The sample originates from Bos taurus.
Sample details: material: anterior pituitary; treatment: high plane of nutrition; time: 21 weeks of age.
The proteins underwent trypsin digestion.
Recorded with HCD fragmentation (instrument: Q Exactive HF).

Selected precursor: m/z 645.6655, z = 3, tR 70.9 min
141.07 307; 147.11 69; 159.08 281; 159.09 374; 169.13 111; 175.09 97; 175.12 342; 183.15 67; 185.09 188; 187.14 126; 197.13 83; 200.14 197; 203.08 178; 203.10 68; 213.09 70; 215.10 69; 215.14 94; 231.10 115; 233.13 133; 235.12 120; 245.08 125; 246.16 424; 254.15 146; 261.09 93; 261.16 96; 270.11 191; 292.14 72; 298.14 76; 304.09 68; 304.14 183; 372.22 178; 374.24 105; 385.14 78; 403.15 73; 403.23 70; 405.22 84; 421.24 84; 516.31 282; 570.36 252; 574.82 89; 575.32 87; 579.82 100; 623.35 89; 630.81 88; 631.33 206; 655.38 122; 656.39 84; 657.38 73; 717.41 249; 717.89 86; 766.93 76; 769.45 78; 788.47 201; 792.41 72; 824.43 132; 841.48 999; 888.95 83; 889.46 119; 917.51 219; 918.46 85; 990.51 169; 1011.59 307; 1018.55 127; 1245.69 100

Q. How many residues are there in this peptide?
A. Peptide length = 18 residues.

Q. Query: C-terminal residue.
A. R = arginine.

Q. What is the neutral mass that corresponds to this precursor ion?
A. The value is 1933.975 Da, the product of (m/z − 1.00728) and 3.

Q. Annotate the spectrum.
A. 175.12 = y1 +R; 403.23 = y3 +LD; 516.31 = y4 +L; 631.33 = y5 +D; 841.48 = y7 +PL; 421.24 = y7^2; 1011.59 = y9 +GI; 574.82 = y10^2 +H; 1245.69 = y11 +P; 623.35 = y11^2; 766.93 = y14^2 +VTS; 824.43 = y15^2 +D; 888.95 = y16^2 +E; 159.08 = b2 +GT; 403.15 = b4 +ED; 141.07 = b2-18; 270.11 = b3-18; 385.14 = b4-18; 292.14 = internal PHG; 405.22 = internal PHGI

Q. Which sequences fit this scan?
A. GTEDVTSPHGIPLDLLDR, probability 0.99

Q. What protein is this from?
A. RuvB-like helicase (RUVBL1, A0AAA9S0V6), residues 362 to 379.